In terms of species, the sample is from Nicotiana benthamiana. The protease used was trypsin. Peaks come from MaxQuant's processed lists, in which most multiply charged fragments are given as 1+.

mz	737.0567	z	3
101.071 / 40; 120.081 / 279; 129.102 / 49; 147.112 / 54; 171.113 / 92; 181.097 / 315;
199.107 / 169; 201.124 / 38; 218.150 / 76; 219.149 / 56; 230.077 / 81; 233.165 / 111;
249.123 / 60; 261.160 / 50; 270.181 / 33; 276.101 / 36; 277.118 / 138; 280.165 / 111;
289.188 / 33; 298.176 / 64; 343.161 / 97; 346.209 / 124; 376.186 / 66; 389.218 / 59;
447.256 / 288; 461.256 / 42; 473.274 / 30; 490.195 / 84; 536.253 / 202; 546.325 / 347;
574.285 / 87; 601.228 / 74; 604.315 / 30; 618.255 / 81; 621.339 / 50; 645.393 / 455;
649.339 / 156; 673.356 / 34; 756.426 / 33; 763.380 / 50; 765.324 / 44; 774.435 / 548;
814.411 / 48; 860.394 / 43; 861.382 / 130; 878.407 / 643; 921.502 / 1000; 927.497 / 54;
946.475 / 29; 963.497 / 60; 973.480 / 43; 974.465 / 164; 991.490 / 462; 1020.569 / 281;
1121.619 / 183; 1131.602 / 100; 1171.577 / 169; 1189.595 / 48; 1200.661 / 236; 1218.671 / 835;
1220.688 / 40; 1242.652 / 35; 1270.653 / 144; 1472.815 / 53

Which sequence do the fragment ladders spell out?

The precursor, m/z 737.0567 with charge state 3+, has neutral mass 2208.148 Da.

y ions: C-terminus first, starting mass water plus a proton (19.018):
y1 147.112: +128.094 = K
y2 218.150: +71.038 = A
y3 289.188: +71.038 = A
y4 346.209: +57.021 = G
y5 447.256: +101.047 = T
y6 546.325: +99.069 = V
y7 645.393: +99.068 = V
y8 774.435: +129.042 = E
y9 921.502: +147.067 = F
y10 1020.569: +99.067 = V
y11 1121.619: +101.050 = T
y12 1218.671: +97.052 = P
From the last y ion to the intact peptide (MH+): 990.48 = a gap (residues unknown)

Start at 1.007 (a proton) and follow the b series from the N-terminus:
b2 261.160: +260.153 = maybe F + L/I; order not shown
b3 389.218: +128.058 = Q
b4 536.253: +147.035 = M(+15.99)
b5 649.339: +113.086 = L/I
b6 763.380: +114.041 = N
b7 878.407: +115.027 = D
b8 991.490: +113.083 = L/I
b10 1189.595: +198.105 = maybe P + T; order not shown

These steps get as far as [260.153 Da]QM(+15.99)LNDLPTVFEVVTGAAK, leaving the gaps open. Read L as L or I.

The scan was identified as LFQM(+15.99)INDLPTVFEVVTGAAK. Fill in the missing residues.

260.153 = LF (calculated 260.152)
The peptide's calculated mass is 2208.150 Da.

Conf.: confident, 99%
Assignments: 921.502 -> y9, 1218.671 -> y12, 878.407 -> b7, 774.435 -> y8, 991.490 -> b8, 645.393 -> y7, 546.325 -> y6, 181.097 -> int(PT-H2O), 447.256 -> y5, 1020.569 -> y10, 120.081 -> immonium F, 1200.661 -> y12-H2O, 536.253 -> b4, 1121.619 -> y11, 1171.577 -> b10-H2O, 199.107 -> int(PT), 974.465 -> b8-NH3, 649.339 -> b5, 1270.653 -> b11-H2O, 277.118 -> int(FE), 861.382 -> b7-NH3, 346.209 -> y4, 233.165 -> a2, 280.165 -> int(PTV-H2O), 343.161 -> int(IND), 171.113 -> int(PT-CO), 574.285 -> int(PTVFE), 490.195 -> int(M(+15.99)IND), 230.077 -> int(ND), 218.150 -> y2, 376.186 -> int(VFE), 298.176 -> int(PTV), 963.497 -> a8, 249.123 -> int(FE-CO), 389.218 -> b3, 927.497 -> b8-CH4SO, 147.112 -> y1, 763.380 -> b6, 261.160 -> b2, 621.339 -> a5, 129.102 -> y1-H2O, 814.411 -> b7-CH4SO, 1189.595 -> b10, 860.394 -> b7-H2O, 973.480 -> b8-H2O, 461.256 -> y9(2+), 101.071 -> immonium Q, 201.124 -> y2-NH3, 276.101 -> int(QM(+15.99)), 673.356 -> int(PTVFEV), 289.188 -> y3, 756.426 -> y8-H2O